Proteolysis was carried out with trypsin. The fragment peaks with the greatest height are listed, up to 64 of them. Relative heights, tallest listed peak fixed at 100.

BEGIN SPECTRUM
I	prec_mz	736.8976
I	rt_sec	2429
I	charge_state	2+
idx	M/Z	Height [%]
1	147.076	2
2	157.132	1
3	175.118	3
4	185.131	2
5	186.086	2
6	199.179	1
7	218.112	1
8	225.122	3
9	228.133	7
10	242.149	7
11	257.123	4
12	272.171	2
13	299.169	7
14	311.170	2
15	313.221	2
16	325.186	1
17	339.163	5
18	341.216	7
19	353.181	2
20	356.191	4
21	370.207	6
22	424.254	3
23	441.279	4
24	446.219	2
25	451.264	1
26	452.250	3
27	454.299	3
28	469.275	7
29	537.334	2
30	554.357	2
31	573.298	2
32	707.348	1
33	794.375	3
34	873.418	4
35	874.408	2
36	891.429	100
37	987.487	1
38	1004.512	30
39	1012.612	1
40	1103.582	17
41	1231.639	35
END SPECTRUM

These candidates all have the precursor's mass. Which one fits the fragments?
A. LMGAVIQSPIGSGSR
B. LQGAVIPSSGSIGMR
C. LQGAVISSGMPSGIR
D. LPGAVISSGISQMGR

Candidate B. b and y ions that find a matching peak: 1 for A, 12 for B, 10 for C and 1 for D.

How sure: confident, 99%
Peaks accounted for:
- 175.118: y1
- 186.086: internal-QG
- 225.122: b2-NH3
- 228.133: internal-GAV
- 242.149: b2
- 257.123: internal-QGA
- 299.169: b3
- 341.216: internal-GAVI
- 353.181: b4-NH3
- 356.191: internal-QGAV
- 370.207: b4
- 441.279: a5
- 446.219: y9(2+)
- 451.264: b5-H2O
- 452.250: b5-NH3
- 469.275: b5
- 707.348: y7
- 794.375: y8
- 873.418: y9-H2O
- 874.408: y9-NH3
- 891.429: y9
- 987.487: y10-NH3
- 1004.512: y10
- 1103.582: y11
- 1231.639: y13